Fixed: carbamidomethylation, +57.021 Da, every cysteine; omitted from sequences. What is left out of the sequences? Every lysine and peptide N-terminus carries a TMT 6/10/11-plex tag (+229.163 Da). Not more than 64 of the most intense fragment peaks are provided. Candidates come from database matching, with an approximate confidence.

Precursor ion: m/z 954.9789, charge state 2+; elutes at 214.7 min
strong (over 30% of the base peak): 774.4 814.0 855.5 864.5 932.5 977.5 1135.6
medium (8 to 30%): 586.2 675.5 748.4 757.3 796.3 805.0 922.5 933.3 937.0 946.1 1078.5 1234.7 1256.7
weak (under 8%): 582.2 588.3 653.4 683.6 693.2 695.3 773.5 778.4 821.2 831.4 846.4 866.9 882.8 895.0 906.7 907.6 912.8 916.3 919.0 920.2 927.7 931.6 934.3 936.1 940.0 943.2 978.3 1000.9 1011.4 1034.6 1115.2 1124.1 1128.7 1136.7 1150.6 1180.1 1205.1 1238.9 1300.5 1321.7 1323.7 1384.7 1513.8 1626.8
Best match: GDWSVGTPGGIQEITY, secure
PTMs: only the fixed ones
Chemical formula: C83[13C]4H130N19[15N]O28
Calculated monoisotopic mass: 1907.9468 Da
Backbone bonds with an ion: 9 of 15
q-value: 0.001
From protein: Far upstream element binding protein 3 (Fubp3, G3V829)
Residues: 344-359
Protein's organism: Rattus norvegicus
Specificity: one end was not made by the enzyme
Fragment annotation: y(5) 653.4; y(9) 977.5; y(10) 1078.5; y(11) 1135.6; y(12) 1234.7; y(13) 1321.7; b(3) 588.3; b(4) 675.5; b(5) 774.4; b(6) 831.4; b(7) 932.5; b(11) 1256.7; b(12) 1384.7; b(13) 1513.8; b(14) 1626.8; y(6)-H2O 748.4; precursor-H2O^2+ 946.1; b(7) isotope 933.3; y(9) isotope 978.3; y(11) isotope 1136.7

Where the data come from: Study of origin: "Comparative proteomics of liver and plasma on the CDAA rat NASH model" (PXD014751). Species sampled: Rattus norvegicus. Digestion protease: trypsin. Instrument: Orbitrap Fusion Lumos (fragmentation by CID). Fragment m/z values are accurate only to about 0.5.